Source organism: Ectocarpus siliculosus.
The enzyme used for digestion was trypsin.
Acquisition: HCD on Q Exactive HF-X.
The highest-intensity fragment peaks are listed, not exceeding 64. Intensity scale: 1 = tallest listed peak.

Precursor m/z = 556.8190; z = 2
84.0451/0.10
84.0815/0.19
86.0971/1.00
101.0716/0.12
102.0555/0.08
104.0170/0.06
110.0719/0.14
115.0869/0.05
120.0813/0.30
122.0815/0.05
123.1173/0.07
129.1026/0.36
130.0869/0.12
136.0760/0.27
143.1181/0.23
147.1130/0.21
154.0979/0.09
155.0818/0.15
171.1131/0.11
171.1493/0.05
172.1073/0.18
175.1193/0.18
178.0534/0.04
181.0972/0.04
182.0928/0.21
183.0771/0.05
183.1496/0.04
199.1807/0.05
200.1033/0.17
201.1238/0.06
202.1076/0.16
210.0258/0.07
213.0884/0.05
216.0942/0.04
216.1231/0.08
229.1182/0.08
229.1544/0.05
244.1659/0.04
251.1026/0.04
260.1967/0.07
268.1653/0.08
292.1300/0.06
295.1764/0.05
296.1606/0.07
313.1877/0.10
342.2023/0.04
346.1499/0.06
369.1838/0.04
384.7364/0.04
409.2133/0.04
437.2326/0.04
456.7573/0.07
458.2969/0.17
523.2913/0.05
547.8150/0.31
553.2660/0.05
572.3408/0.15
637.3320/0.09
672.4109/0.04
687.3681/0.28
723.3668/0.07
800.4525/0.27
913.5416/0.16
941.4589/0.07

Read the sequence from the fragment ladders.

The neutral mass calculated from the precursor m/z 556.8190 and charge 2+ is 1111.623 Da.

For the y series, read from the C-terminus and start from water plus a proton (19.018):
y1 147.1130: +128.0952 = K
y2 260.1967: +113.0837 = L/I
y4 458.2969: +198.1002 = a mass that would fit P + T
y5 572.3408: +114.0439 = N
y6 687.3681: +115.0273 = D
y7 800.4525: +113.0844 = L/I
y8 913.5416: +113.0891 = L/I
Difference between MH+ and the last y ion: 199.09 = a mass that would fit A + Q

The b ladder begins at 1.007 (a proton) and is read from the N-terminus:
b2 200.1033: +199.0960 = a mass that would fit A + Q
b3 313.1877: +113.0844 = L/I

Together the steps give [gap 199.0960]LLDN[gap 198.1002]LK, with each open stretch written as its mass. L = Leu or Ile.

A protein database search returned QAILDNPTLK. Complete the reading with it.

199.0960 = QA (calculated 199.096)
198.1002 = PT (calculated 198.100)
Total: 1111.624 Da calculated, 1111.623 Da from the precursor.

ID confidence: 0.99
Fragment matches: Imm-Q-NH3 = 84.0451 | Imm-K-NH3 = 84.0815 | Imm-L/I = 86.0971 | a1 = 101.0716 | y1-H2O = 129.1026 | y1-NH3 = 130.0869 | y1 = 147.1130 | a2 = 172.1073 | b2-H2O = 182.0928 | b2-NH3 = 183.0771 | b2 = 200.1033 | LD-CO internal = 201.1238 | LD internal = 229.1182 | y2 = 260.1967 | b3-H2O = 295.1764 | b3-NH3 = 296.1606 | b3 = 313.1877 | ILD internal = 342.2023 | y4 = 458.2969 | b5-H2O = 523.2913 | precursor-H2O++ = 547.8150 | y5 = 572.3408 | b6-H2O = 637.3320 | y6 = 687.3681 | y7 = 800.4525 | y8 = 913.5416